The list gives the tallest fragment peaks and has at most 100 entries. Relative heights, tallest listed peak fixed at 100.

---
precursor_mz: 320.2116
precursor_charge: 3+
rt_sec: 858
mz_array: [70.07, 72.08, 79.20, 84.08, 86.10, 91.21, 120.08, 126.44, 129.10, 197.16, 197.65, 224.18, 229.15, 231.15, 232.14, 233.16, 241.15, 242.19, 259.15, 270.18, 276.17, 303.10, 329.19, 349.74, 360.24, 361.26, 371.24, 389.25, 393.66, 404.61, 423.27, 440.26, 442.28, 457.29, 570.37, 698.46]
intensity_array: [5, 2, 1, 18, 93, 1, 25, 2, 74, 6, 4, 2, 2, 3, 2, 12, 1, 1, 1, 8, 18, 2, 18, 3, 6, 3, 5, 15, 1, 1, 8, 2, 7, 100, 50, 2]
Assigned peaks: 360.24 (y3); 457.29 (y4); 229.15 (y4++); 570.37 (y5); 698.46 (y6); 349.74 (y6++); 423.27 (y7++); 389.25 (b3); 129.10 (y1-H2O); 440.26 (y4-NH3); 371.24 (b3-H2O); 233.16 (a2); 361.26 (a3); 242.19 (int. KL); 276.17 (int. FK); 70.07 (immonium P); 84.08 (immonium K-NH3); 86.10 (immonium L/I); 120.08 (immonium F)
Leading candidate: LFKLPGRK, probability 99%
PTMs: none; Chemical formula: C46H79N13O9; Monoisotopic mass: 957.6124 Da; Backbone bonds with an ion: 5 of 7; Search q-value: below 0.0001; Protein: TUG ubiquitin-like domain-containing protein (SMACR_04581, A0A8S9A758); Species: Sordaria macrospora

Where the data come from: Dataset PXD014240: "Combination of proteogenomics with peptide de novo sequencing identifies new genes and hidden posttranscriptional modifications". The sample was sourced from Sordaria macrospora. The sample: strain: R19027 (wild type); genotype: wild type; genome: PRJNA391581; material: mycelium; time: 7 days; medium: BMM liquid medium; method: trypsin digestion, pH 8. Cleaved with trypsin.